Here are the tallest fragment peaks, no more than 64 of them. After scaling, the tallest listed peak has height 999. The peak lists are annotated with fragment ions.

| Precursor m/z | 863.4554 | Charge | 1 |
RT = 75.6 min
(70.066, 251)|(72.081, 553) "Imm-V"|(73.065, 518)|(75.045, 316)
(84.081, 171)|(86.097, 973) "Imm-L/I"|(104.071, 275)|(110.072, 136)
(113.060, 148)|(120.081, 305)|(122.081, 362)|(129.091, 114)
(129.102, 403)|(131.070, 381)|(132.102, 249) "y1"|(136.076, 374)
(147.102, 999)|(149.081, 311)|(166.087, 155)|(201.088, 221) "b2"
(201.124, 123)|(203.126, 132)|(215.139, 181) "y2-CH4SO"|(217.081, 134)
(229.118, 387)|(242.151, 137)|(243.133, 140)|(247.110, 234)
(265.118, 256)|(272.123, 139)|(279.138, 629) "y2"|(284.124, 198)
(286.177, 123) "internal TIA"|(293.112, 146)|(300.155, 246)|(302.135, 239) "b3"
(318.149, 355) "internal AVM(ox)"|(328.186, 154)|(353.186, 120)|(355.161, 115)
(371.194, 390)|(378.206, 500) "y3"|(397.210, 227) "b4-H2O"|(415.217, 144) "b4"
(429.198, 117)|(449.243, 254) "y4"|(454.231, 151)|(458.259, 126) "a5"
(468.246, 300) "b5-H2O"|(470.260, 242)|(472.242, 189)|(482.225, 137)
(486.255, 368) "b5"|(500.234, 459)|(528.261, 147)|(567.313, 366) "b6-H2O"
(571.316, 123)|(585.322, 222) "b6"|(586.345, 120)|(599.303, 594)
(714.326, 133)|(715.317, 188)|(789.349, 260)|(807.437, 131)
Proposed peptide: AETIAVM(ox)L
Estimated probability: 99%
Mods: oxidation on M7
Monoisotopic mass: 862.4470 Da
Intensity explained: 35%
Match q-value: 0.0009
Protein match: Protein TALPID3 (KIAA0586, Q9BVV6)
Location: 999-1006
Measured neutral mass: 862.448 Da

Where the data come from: This sample is of Homo sapiens origin. Sample conditions: strain: HMy2.C1R transfected with HLA-B*40:02; material: B lymphoblastoid cells; extract: HLA class I-bound peptides (W6/32 immunoaffinity, acid elution). Protease digestion: not performed. Acquisition: HCD on Q Exactive.